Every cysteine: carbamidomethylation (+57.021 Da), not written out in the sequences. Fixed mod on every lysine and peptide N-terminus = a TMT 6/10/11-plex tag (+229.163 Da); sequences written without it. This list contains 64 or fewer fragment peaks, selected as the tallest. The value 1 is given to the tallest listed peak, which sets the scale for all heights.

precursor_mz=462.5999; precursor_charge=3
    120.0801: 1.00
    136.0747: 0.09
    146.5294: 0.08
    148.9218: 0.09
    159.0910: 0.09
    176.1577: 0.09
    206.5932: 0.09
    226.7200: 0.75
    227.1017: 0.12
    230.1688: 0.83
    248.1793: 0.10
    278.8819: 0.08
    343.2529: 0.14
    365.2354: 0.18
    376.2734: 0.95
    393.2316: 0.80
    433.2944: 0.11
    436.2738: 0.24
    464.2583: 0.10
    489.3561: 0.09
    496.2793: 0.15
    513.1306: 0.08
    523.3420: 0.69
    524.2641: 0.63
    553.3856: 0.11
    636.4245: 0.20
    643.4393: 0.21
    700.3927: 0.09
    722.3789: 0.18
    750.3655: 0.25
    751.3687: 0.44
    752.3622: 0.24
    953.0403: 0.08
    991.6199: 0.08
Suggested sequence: YMPELFK
Chance of being right: 0.99
Modified residues: only the fixed ones | Mass error: -3.7 ppm | Share of listed intensity explained: 58% | Cleavages seen: 4 of 6 | Measured neutral mass: 1384.778 Da | Order not shown by the fragments: M2-E4
Ions assigned:
* 376.27 = y1
* 523.34 = y2
* 636.42 = y3
* 393.23 = b1
* 750.37 = b4
* 365.24 = a1
* 496.28 = a2
* 722.38 = a4
* 227.10 = internal-PE
* 120.08 = F immonium
* 136.07 = Y immonium
* 230.17 = tag ion

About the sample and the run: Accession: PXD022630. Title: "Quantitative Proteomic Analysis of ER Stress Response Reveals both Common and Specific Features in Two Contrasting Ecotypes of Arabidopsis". Taxonomy: Arabidopsis thaliana. Recorded for this sample: material: whole seedlings. Proteolysis was carried out with trypsin. Acquired on Q Exactive with HCD.